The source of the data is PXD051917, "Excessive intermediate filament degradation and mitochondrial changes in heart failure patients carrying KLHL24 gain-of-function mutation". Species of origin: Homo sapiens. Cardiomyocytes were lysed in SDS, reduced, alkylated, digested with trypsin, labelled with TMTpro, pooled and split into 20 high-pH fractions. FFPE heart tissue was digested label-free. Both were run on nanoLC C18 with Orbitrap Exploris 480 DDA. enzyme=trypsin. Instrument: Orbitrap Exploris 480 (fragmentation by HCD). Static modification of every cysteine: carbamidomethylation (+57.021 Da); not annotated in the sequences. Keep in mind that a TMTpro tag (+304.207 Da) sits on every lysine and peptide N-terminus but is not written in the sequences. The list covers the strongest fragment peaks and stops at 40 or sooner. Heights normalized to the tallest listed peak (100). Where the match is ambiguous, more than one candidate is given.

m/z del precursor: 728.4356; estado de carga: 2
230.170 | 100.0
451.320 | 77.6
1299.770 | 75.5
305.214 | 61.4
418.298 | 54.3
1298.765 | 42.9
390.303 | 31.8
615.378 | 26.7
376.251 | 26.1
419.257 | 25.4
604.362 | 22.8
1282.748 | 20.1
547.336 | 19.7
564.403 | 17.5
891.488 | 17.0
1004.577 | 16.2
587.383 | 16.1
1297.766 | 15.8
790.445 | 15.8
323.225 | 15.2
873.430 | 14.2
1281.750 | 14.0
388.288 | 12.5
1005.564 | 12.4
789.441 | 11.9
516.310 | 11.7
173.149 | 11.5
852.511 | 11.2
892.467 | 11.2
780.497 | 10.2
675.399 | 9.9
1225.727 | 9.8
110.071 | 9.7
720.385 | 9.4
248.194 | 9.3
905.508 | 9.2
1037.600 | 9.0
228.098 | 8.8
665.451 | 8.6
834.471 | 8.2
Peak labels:
305.214 → intact tag
376.251 → b1
451.320 → y1
564.403 → y2
604.362 → b3
852.511 → y5
892.467 → b6
Likeliest peptide: AIDSSNLK, 99%
PTMs: only the fixed ones
Precursor mass error: -1.6 ppm
Bonds covered: 4 of 7
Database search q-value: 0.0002
Protein: PCI domain-containing protein 2 (PCID2, Q5JVF3)
Residues: 194-201
Species: Homo sapiens
Measured neutral mass: 1454.857 Da